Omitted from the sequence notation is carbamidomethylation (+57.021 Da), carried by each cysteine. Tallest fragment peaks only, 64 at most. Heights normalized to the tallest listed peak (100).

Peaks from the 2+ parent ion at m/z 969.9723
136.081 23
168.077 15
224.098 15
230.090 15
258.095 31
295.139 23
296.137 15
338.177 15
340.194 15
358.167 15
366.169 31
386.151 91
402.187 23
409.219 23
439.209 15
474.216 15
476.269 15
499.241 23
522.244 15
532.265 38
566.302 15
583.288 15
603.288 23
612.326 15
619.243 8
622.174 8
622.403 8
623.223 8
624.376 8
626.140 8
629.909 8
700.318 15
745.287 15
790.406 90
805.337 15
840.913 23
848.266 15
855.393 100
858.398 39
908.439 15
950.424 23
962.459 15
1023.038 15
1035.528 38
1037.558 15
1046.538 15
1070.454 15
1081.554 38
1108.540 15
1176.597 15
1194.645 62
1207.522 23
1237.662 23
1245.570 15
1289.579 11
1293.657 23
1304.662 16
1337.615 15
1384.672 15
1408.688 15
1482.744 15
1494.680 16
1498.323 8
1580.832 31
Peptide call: [Gln->pyro-Glu]-QFTPCQLLIDHASSPNK, high, 99%
Modifications: cyclisation to pyroglutamate on the N-terminus
Precursor error: -0.3 ppm
Matched intensity: 33%
Measured neutral mass: 1937.930 Da
Assignments: 532.265 [y5] | 855.393 [y8 +DHA] | 1081.554 [y10 +LI] | 1194.645 [y11 +L] | 1482.744 [y13 +CQ] | 790.406 [y14(2+) +P] | 840.913 [y15(2+) +T] | 745.287 [b6] | 858.398 [b7 +L] | 1494.680 [b13] | 340.194 [y3-18] | 1304.662 [y12-18]

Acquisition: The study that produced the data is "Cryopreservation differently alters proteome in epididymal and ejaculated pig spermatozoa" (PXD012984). Sampled organism(s): Sus scrofa domesticus. The study compares the proteome of fresh and frozen-thawed boar spermatozoa taken from the cauda epididymis and from the ejaculate of the same boars, which differ in how well they survive freezing. Four sperm sources (fresh and frozen-thawed, epididymal and ejaculated) were quantified by SWATH with three technical replicates each. Recorded for this sample: material: spermatozoa. The protein sample was treated with trypsin for digestion. Instrument = TripleTOF 5600.